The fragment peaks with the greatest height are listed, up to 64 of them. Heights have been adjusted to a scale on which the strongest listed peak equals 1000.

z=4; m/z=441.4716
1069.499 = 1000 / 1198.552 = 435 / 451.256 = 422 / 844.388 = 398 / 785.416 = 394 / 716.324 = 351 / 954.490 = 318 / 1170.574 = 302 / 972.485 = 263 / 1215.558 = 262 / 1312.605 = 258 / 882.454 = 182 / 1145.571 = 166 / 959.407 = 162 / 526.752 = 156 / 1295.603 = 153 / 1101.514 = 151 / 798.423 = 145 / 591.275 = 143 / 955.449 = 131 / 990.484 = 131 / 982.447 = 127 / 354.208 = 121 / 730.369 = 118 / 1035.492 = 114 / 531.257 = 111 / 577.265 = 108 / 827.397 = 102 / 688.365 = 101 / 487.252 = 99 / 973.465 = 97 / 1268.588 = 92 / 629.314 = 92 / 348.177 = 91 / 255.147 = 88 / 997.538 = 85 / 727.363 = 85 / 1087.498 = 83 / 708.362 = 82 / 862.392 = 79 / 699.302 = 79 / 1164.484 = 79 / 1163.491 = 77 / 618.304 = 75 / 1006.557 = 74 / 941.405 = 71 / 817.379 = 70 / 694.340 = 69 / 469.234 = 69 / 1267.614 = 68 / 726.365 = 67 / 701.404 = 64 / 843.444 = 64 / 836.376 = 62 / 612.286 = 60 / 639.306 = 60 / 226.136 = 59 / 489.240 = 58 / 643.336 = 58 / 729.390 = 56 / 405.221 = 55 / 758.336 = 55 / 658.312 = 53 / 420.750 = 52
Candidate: PQKSQRTQDENPVVH 90%
PTMs: none
Chemical formula: C73H119N25O26
Calculated mass: 1761.8758 Da
Mass error: -10.5 ppm
Matched intensity: 40%
Cleavages seen: 7 of 14
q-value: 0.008
Taxon: Rattus norvegicus
Assignments:
1069.499 = 1000 (b9) / 1198.552 = 435 (b10) / 451.256 = 422 (y4) / 844.388 = 398 (none) / 785.416 = 394 (none) / 716.324 = 351 (none) / 954.490 = 318 (b8) / 1170.574 = 302 (a10) / 972.485 = 263 (none) / 1215.558 = 262 (none) / 1312.605 = 258 (b11) / 882.454 = 182 (none) / 1145.571 = 166 (none) / 959.407 = 162 (none) / 526.752 = 156 (b9-NH3^2) / 1295.603 = 153 (b11-NH3) / 1101.514 = 151 (none) / 798.423 = 145 (none) / 591.275 = 143 (b10-NH3^2) / 955.449 = 131 (none) / 990.484 = 131 (none) / 982.447 = 127 (none) / 354.208 = 121 (b3) / 730.369 = 118 (none) / 1035.492 = 114 (none) / 531.257 = 111 (none) / 577.265 = 108 (none) / 827.397 = 102 (none) / 688.365 = 101 (none) / 487.252 = 99 (none) / 973.465 = 97 (none) / 1268.588 = 92 (none) / 629.314 = 92 (none) / 348.177 = 91 (none) / 255.147 = 88 (y2) / 997.538 = 85 (none) / 727.363 = 85 (none) / 1087.498 = 83 (none) / 708.362 = 82 (b6-NH3) / 862.392 = 79 (none) / 699.302 = 79 (none) / 1164.484 = 79 (none) / 1163.491 = 77 (none) / 618.304 = 75 (none) / 1006.557 = 74 (none) / 941.405 = 71 (none) / 817.379 = 70 (none) / 694.340 = 69 (y6) / 469.234 = 69 (y8^2) / 1267.614 = 68 (none) / 726.365 = 67 (none) / 701.404 = 64 (none) / 843.444 = 64 (none) / 836.376 = 62 (none) / 612.286 = 60 (none) / 639.306 = 60 (none) / 226.136 = 59 (y4^2) / 489.240 = 58 (none) / 643.336 = 58 (none) / 729.390 = 56 (none) / 405.221 = 55 (b7-NH3^2) / 758.336 = 55 (none) / 658.312 = 53 (none) / 420.750 = 52 (none)

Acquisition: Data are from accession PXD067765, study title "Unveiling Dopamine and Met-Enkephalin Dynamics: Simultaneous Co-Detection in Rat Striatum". The origin of the sample is Rattus norvegicus. Experimental condition: material: striatal slice releasate; extract: C18 microbead capture. These peptides were analyzed without prior protease digestion. Instrument used: timsTOF Pro 2.